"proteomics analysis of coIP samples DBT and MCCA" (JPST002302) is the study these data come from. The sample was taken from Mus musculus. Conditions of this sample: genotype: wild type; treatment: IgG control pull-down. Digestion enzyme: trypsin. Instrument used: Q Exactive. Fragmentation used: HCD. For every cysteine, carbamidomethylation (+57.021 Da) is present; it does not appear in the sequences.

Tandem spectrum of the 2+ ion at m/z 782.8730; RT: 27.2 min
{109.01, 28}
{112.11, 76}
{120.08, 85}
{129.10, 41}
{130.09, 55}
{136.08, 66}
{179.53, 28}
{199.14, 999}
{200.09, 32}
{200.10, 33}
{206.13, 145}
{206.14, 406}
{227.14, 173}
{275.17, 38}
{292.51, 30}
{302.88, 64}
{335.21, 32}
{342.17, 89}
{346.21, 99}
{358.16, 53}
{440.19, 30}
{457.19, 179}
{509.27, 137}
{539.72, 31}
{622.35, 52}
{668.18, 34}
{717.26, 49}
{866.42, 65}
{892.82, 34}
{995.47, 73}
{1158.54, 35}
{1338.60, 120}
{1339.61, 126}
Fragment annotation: {"129.10": "y1-H2O", "130.09": "y1-NH3", "136.08": "immonium Y", "199.14": "a2", "200.10": "internal AQ", "227.14": "b2", "275.17": "y2", "342.17": "b3", "346.21": "y3", "358.16": "internal DLE", "457.19": "b4", "509.27": "y4", "622.35": "y5", "866.42": "y7", "995.47": "y8", "1338.60": "y11", "1339.61": "y11 isotope"}
Candidate: (+26.02)-SIDDLEDELYAQK, 85%
Mods: an acetaldehyde adduct on the N-terminus | Explained intensity: 68% | Bond coverage: 9 of 12 | Source protein: Tropomyosin alpha-1 chain (Tpm1, P58771) | Position in protein: 252-264 | Species: Mus musculus | Observed mass: 1563.731 Da | Order taken from the database: S1-I2, D7-E8, Q12-K13